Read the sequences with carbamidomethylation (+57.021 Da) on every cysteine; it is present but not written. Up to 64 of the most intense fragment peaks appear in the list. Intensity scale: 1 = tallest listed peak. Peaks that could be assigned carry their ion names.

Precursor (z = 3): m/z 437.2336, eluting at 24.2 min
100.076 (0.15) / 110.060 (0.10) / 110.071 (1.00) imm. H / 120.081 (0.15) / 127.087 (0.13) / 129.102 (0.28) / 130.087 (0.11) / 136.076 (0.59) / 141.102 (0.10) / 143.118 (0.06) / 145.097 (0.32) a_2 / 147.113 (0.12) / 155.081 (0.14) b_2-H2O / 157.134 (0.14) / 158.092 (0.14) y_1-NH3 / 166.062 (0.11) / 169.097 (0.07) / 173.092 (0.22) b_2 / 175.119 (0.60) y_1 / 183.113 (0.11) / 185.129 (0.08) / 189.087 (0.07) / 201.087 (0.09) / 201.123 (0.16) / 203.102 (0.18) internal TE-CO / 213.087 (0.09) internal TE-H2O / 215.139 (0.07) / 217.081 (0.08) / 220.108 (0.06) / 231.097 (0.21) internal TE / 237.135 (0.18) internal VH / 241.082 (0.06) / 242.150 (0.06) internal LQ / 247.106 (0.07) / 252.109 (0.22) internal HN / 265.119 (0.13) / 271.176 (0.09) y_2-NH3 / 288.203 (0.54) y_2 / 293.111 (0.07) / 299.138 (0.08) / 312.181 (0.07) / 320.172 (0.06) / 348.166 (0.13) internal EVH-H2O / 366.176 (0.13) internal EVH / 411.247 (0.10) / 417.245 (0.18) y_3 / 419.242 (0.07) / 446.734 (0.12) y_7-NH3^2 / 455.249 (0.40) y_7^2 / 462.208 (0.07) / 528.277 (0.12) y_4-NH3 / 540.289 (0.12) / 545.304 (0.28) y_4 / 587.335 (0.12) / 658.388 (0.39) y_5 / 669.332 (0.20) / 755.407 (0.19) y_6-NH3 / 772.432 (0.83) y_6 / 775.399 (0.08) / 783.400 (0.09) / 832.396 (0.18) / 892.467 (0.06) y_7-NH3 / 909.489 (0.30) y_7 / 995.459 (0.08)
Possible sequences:
#1 ATEVHNLQELR	0.99
PTMs: none | Bonds covered: 8 of 10 | Observed mass: 1308.679 Da | Residues whose order the peaks leave open: A1-T2, E3-V4

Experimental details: Conditions of this sample: run type: standard. MS2 fragmentation method: HCD. Origin: chemical peptide synthesis.